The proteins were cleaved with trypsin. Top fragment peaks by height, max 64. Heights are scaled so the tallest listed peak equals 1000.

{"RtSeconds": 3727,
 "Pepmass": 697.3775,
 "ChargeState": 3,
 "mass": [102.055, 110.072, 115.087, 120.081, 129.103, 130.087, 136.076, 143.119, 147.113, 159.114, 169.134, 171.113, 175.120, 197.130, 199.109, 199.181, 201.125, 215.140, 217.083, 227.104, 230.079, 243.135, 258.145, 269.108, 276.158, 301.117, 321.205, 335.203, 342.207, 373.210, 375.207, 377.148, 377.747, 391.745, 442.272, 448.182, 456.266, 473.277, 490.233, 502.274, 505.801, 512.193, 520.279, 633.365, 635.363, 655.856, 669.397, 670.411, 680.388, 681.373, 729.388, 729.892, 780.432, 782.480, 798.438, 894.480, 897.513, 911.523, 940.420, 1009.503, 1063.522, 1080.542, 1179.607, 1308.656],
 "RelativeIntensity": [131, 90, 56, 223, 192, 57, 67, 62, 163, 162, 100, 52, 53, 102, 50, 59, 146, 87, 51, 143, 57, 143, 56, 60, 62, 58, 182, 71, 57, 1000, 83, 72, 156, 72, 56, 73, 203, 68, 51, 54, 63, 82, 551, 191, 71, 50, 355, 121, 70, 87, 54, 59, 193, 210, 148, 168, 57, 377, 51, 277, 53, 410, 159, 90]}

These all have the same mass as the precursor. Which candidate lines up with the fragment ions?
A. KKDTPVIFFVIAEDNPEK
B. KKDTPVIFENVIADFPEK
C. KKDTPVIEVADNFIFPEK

C, i.e. KKDTPVIEVADNFIFPEK. In terms of matched b and y ions, the counts are 10 for A, 11 for B and 22 for C.

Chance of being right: 0.99
Assignments: y(3) = 373.210, y(4) = 520.279, y(9) = 1080.542, b(8) = 911.523, b(6) = 669.397, y(8) = 1009.503, F immonium = 120.081, b(7) = 782.480, b(8)++ = 456.266, y(6) = 780.432, b(2)++ = 129.103, y(5) = 633.365, y(7) = 894.480, y(1) = 147.113, y(10) = 1179.607, PE internal = 227.104, IE internal = 243.135, E immonium = 102.055, PV internal = 197.130, PV-CO internal = 169.134, y(11) = 1308.656, IE-CO internal = 215.140, NFI internal = 375.207, ADNF internal = 448.182, DNF internal = 377.148, b(7)++ = 391.745, b(6)++ = 335.203, b(4) = 473.277, b(9)++ = 505.801, VA-CO internal = 143.119, y(2) = 276.158, b(13)++ isotope = 729.892, ADN internal = 301.117, y(1)-NH3 = 130.087, DN internal = 230.079, VIE internal = 342.207, y(2)-H2O = 258.145, b(13)++ = 729.388, y(9)-NH3 = 1063.522, VA internal = 171.113, DNFI internal = 490.233, DT internal = 217.083, TP internal = 199.109, b(12)++ = 655.856